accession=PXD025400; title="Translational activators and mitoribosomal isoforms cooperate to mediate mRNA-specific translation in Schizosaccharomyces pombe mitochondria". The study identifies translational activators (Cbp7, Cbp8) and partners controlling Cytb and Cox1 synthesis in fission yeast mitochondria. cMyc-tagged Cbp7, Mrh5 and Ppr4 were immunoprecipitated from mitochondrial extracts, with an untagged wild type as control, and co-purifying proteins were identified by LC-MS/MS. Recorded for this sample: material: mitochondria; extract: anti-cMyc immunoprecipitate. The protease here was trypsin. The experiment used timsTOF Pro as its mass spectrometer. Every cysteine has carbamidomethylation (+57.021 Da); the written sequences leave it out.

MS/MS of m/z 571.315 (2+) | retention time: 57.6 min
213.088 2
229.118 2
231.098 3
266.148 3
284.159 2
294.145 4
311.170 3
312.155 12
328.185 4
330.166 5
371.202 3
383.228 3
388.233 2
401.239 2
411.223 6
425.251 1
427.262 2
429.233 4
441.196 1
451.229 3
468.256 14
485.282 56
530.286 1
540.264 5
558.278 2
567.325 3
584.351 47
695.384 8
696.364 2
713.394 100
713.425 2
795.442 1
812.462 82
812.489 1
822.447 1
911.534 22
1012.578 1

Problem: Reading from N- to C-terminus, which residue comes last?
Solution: The residue is arginine (R).

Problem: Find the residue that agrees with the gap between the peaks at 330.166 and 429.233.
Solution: The peaks are 99.067 apart, matching valine (V) with residue mass 99.068.

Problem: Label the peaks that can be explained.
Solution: y3 +NVR at 388.233; y4 +P at 485.282; y5 +V at 584.351; y6 +E at 713.394; y7 +V at 812.462; y8 +V at 911.534; y9 +T at 1012.578; b2 +ET at 231.098; b3 +V at 330.166; b4 +V at 429.233; b5 +E at 558.278; y3-17 at 371.202; y4-17 at 468.256; y5-17 at 567.325; y6-18 at 695.384; y6-17 at 696.364; y7-17 at 795.442; b2-18 at 213.088; b3-18 at 312.155; b4-18 at 411.223; b5-18 at 540.264; a4 at 401.239; VE internal at 229.118; VPN internal at 311.170; VVE internal at 328.185

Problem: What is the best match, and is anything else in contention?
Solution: ETVVEVPNVR
Est. probability: 0.99

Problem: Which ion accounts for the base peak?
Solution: For m/z 713.394, the assignment is y6: the last 6 residues (EVPNVR), charge 1+.

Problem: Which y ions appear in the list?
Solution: y3, y4, y5, y6, y7, y8 and y9.

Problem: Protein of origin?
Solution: Cell division cycle protein 48 (cdc48, Q9P3A7), residues 486 to 495.